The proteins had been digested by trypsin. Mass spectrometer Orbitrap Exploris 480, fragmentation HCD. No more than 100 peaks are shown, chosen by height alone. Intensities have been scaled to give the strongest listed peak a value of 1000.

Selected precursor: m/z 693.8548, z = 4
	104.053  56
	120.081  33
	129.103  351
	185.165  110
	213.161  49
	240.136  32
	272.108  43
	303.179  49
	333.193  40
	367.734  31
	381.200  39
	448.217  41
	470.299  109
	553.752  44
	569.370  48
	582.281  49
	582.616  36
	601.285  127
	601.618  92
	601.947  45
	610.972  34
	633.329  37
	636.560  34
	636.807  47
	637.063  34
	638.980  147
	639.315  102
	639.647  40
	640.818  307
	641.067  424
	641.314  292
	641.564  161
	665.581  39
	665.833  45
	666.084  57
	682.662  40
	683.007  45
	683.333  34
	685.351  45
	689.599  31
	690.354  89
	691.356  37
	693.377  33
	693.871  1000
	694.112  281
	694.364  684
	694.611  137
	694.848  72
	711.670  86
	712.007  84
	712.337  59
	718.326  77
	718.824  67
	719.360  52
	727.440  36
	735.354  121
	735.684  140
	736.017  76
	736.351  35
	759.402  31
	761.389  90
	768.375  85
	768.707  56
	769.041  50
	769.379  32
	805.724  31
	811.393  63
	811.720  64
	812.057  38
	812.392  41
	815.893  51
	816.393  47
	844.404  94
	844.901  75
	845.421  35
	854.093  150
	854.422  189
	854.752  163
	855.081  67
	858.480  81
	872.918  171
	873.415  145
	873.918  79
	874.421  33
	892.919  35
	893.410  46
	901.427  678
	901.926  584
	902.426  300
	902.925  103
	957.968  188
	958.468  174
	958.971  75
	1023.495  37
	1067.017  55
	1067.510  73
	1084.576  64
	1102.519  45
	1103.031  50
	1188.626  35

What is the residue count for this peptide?
29 amino acid residues.

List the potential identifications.
LVKEVASMLGGGGGGRPDMAQAGGKDASR (99%)

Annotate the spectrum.
* 104.053 = M immonium
* 185.165 = a2
* 213.161 = b2
* 333.193 = y3
* 381.200 = y8^2+
* 448.217 = y4
* 470.299 = b4
* 569.370 = b5
* 582.281 = y19^3+
* 582.616 = y19^3+ isotope
* 601.285 = y20^3+
* 601.618 = y20^3+ isotope
* 601.947 = y20^3+ 2nd isotope
* 633.329 = y6
* 638.980 = y21^3+
* 639.315 = y21^3+ isotope
* 639.647 = y21^3+ 2nd isotope
* 640.818 = y27^4+
* 641.067 = y27^4+ isotope
* 641.314 = y27^4+ 2nd isotope
* 641.564 = y27^4+ 3rd isotope
* 665.581 = y28^4+
* 665.833 = y28^4+ isotope
* 666.084 = y28^4+ 2nd isotope
* 682.662 = y22^3+
* 689.599 = precursor-17^4+
* 690.354 = y7
* 691.356 = y7 isotope
* 711.670 = y23^3+
* 712.007 = y23^3+ isotope
* 712.337 = y23^3+ 2nd isotope
* 727.440 = b7
* 735.354 = y24^3+
* 735.684 = y24^3+ isotope
* 736.017 = y24^3+ 2nd isotope
* 736.351 = y24^3+ 3rd isotope
* 761.389 = y8
* 768.375 = y25^3+
* 768.707 = y25^3+ isotope
* 769.041 = y25^3+ 2nd isotope
* 769.379 = y25^3+ 3rd isotope
* 811.393 = y26^3+
* 811.720 = y26^3+ isotope
* 812.057 = y26^3+ 2nd isotope
* 812.392 = y26^3+ 3rd isotope
* 815.893 = y17^2+
* 816.393 = y17^2+ isotope
* 844.404 = y18^2+
* 844.901 = y18^2+ isotope
* 854.093 = y27^3+
* 854.422 = y27^3+ isotope
* 854.752 = y27^3+ 2nd isotope
* 855.081 = y27^3+ 3rd isotope
* 858.480 = b8
* 872.918 = y19^2+
* 873.415 = y19^2+ isotope
* 873.918 = y19^2+ 2nd isotope
* 874.421 = y19^2+ 3rd isotope
* 892.919 = y20-17^2+
* 901.427 = y20^2+
* 901.926 = y20^2+ isotope
* 902.426 = y20^2+ 2nd isotope
* 902.925 = y20^2+ 3rd isotope
* 957.968 = y21^2+
* 958.468 = y21^2+ isotope
* 958.971 = y21^2+ 2nd isotope
* 1023.495 = y22^2+
* 1067.017 = y23^2+
* 1067.510 = y23^2+ isotope
* 1102.519 = y24^2+